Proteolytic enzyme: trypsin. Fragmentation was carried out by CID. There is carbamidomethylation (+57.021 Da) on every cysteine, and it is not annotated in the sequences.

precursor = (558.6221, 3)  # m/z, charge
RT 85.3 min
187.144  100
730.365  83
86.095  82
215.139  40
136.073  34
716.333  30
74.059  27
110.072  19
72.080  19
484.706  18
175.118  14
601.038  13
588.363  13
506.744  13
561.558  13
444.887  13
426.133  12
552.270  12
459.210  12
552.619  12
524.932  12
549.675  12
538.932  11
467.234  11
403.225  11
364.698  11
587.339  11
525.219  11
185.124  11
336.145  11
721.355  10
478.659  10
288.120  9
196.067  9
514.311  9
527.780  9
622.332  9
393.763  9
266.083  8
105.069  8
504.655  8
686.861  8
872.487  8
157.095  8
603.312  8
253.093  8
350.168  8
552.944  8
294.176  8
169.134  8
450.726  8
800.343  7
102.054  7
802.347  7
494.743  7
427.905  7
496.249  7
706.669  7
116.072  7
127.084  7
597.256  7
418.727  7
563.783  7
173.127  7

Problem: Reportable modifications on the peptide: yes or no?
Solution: None to report.

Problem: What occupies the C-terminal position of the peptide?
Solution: Arginine, R.

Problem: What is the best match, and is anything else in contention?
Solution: TLSEAYHDVAAILDR, near certain

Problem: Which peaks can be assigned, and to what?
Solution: 72.080: Imm-V; 74.059: a_1; 86.095: Imm-L/I; 102.054: Imm-E; 110.072: Imm-H; 136.073: Imm-Y; 175.118: y_1; 187.144: a_2; 215.139: b_2; 253.093: HD internal; 288.120: SEA internal; 294.176: y_5 2+; 403.225: y_3; 459.210: b_8 2+; 552.619: prec-H2O 3+; 552.944: prec-NH3 3+; 622.332: y_11 2+; 721.355: y_13-H2O 2+; 730.365: y_13 2+; 872.487: y_8